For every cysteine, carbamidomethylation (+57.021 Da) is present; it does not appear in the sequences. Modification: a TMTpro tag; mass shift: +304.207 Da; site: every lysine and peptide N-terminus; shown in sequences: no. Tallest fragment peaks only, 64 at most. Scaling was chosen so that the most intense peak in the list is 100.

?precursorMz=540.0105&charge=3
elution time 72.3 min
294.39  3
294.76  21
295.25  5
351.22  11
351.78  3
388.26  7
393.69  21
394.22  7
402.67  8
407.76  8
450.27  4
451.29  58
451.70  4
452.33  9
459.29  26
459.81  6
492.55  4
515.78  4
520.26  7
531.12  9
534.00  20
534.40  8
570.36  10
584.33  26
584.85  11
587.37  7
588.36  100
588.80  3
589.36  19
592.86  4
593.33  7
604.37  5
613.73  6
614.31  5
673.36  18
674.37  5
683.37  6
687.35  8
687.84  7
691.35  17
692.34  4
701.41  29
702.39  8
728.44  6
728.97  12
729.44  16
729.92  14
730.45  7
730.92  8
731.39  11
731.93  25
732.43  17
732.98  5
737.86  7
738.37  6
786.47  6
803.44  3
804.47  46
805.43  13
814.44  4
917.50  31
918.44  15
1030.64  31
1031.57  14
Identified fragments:
- y(1) +K, 451.29
- y(2) +H, 588.36
- y(2) 2+, 294.76
- y(3) +L, 701.41
- y(3) 2+, 351.22
- y(4) +I, 814.44
- y(4) 2+, 407.76
- y(8) 2+, 592.86
- b(3) +EVA, 604.37
- b(4) +S, 691.35
- b(5) +I, 804.47
- b(5) 2+, 402.67
- b(6) +I, 917.50
- b(6) 2+, 459.29
- b(7) +L, 1030.64
- b(7) 2+, 515.78
- y(2)-H2O, 570.36
- b(4)-H2O, 673.36
- b(5)-H2O, 786.47
- b(5)-H2O 2+, 393.69
- b(6)-H2O 2+, 450.27
- parent-H2O 3+, 534.00
- b(4)-H2O isotope, 674.37
- b(4) isotope, 692.34
- y(3) isotope, 702.39
- b(5) isotope, 805.43
- b(6) isotope, 918.44
- b(7) isotope, 1031.57
Best candidate: EVASIILHK (confidence 99%)
Modified residues: only the fixed ones; Molecular formula: C62[13C]14H130N14[15N]4O19; Backbone bonds with an ion: 7 of 8

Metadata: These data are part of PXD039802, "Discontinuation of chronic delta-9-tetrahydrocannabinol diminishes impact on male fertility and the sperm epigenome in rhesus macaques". The sample under study is from Macaca mulatta. For digestion, trypsin was used. The peptides were measured on Orbitrap Fusion. MS2 resolution: low (0.5 m/z tolerance).